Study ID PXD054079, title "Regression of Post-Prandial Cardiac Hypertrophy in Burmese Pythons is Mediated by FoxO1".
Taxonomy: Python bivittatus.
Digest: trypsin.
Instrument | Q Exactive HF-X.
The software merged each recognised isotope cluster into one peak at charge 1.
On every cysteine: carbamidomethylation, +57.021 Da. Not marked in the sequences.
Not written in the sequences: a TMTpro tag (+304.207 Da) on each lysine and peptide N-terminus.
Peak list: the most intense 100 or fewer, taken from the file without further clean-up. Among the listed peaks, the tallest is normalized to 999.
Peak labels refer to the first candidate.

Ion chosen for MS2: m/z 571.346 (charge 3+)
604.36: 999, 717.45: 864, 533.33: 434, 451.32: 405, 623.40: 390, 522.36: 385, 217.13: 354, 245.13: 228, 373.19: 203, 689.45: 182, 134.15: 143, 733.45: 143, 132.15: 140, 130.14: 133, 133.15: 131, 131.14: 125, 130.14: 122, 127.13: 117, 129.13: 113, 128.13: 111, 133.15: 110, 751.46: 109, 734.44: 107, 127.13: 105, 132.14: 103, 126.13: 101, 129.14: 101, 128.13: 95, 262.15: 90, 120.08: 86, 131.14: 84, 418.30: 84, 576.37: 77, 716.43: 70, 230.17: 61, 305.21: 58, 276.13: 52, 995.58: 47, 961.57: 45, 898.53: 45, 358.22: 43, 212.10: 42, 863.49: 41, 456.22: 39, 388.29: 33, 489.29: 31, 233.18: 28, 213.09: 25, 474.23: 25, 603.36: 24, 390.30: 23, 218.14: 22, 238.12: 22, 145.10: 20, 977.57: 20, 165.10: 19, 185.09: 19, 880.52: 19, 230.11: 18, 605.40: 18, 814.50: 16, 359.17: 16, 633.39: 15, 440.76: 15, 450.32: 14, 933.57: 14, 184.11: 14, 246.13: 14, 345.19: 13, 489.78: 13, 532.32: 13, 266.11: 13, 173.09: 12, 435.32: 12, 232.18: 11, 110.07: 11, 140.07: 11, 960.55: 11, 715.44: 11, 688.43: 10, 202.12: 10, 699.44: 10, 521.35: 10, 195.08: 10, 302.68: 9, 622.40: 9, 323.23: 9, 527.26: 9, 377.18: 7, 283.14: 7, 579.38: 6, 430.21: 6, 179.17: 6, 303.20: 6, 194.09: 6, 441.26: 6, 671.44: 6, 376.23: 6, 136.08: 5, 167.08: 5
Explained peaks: 451.32 (y1), 522.36 (y2), 623.40 (y3), 751.46 (y4), 376.23 (y4(2+)), 898.53 (y5), 995.58 (y6), 418.30 (b1), 533.33 (b2), 604.36 (b3), 717.45 (b4), 814.50 (b5), 961.57 (b6), 605.40 (y3-H2O), 303.20 (y3-H2O(2+)), 733.45 (y4-H2O), 734.44 (y4-NH3), 880.52 (y5-H2O), 440.76 (y5-H2O(2+)), 441.26 (y5-NH3(2+)), 977.57 (y6-H2O), 489.29 (y6-H2O(2+)), 489.78 (y6-NH3(2+)), 699.44 (b4-H2O), 390.30 (a1), 576.37 (a3), 689.45 (a4), 933.57 (a6), 145.10 (int TA-CO), 173.09 (int TA), 202.12 (int QT-CO), 212.10 (int QT-H2O), 217.13 (int PF-CO), 230.11 (int QT), 245.13 (int PF), 276.13 (int FQ), 359.17 (int FQT-H2O), 373.19 (int PFQ), 377.18 (int FQT), 474.23 (int PFQT), 120.08 (immonium F), 305.21 (tag ion), 126.13 (reporter), 127.13 (reporter), 127.13 (reporter), 128.13 (reporter), 128.13 (reporter), 129.13 (reporter), 129.14 (reporter), 130.14 (reporter), 130.14 (reporter), 131.14 (reporter), 131.14 (reporter), 132.14 (reporter), 132.15 (reporter), 133.15 (reporter), 133.15 (reporter), 134.15 (reporter), 218.14 (int PF-CO+i), 246.13 (int PF+i)
ID: LDAIPFQTAK
Confidence in the match: 0.99
Bonds covered: 9 of 9
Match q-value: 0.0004
Protein match: Nebulin-related-anchoring protein (NRAP, A0A9F2R2M4)
Protein's organism: Python bivittatus
Order not fixed by the main ion series: none